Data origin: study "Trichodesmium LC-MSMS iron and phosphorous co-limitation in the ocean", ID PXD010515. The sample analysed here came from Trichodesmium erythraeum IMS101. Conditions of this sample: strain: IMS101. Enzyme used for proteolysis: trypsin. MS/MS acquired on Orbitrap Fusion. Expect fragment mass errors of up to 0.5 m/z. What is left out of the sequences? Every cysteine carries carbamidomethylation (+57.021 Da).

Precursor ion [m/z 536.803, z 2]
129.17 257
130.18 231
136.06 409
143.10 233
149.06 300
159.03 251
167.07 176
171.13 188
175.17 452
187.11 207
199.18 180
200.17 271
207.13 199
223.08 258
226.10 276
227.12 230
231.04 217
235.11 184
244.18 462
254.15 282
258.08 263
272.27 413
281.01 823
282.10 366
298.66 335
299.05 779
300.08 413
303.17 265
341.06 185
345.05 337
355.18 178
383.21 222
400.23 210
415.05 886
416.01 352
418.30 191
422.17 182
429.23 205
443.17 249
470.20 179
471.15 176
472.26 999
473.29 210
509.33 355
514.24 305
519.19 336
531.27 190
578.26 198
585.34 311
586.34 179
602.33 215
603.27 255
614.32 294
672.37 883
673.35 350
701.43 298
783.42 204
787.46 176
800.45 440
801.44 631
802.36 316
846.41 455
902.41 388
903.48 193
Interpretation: GLTESLPVTR 0.99
PTMs: none
Intensity explained: 33%
Bond coverage: 6 of 9
Species: Trichodesmium erythraeum
Stretches of unproven order: G1-L2, P7-T9
What each peak is: 143.10 -> a2 | 171.13 -> b2 | 175.17 -> y1 | 244.18 -> a3 | 254.15 -> b3-H2O | 272.27 -> b3 | 383.21 -> b4-H2O | 470.20 -> b5-H2O | 472.26 -> y4 | 473.29 -> y4 13C | 585.34 -> y5 | 672.37 -> y6 | 673.35 -> y6 13C | 783.42 -> y7-H2O | 801.44 -> y7 | 802.36 -> y7 13C | 902.41 -> y8 | 903.48 -> y8 13C